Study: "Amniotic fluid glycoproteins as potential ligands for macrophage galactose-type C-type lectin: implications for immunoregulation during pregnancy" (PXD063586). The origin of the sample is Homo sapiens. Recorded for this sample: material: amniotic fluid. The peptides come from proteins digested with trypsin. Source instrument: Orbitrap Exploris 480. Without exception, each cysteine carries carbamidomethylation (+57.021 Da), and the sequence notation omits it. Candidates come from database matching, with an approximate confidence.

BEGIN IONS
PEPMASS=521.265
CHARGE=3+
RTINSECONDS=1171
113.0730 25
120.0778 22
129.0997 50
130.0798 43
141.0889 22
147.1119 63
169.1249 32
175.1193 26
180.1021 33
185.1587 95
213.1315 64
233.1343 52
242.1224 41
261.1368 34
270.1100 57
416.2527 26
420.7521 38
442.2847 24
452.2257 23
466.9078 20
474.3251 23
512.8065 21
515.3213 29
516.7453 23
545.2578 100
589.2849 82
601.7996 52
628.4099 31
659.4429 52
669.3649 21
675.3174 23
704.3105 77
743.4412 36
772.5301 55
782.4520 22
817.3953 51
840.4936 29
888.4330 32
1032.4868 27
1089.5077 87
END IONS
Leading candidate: VLM(+15.99)LGGSALN(+0.98)HNYR
Est. probability: 99%
Modified residues: oxidation on M3 and deamidation on N10
Theoretical neutral mass: 1560.7719 Da
Intensity explained: 36%
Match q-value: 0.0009
From protein: Pappalysin-1 (PAPPA, Q13219)
Residues: 237-250
Protein's organism: Homo sapiens
Precursor neutral mass: 1560.773 Da
Stretches of unproven order: V1-L2, G6-S7, N12-Y13
Marked peaks:
545.2578,y10++
1089.5077,y10
589.2849,y4
704.3105,y5
601.7996,y11++
817.3953,y6
888.4330,y7
1032.4868,y9
175.1193,y1
452.2257,y3
516.7453,y9++
675.3174,y12++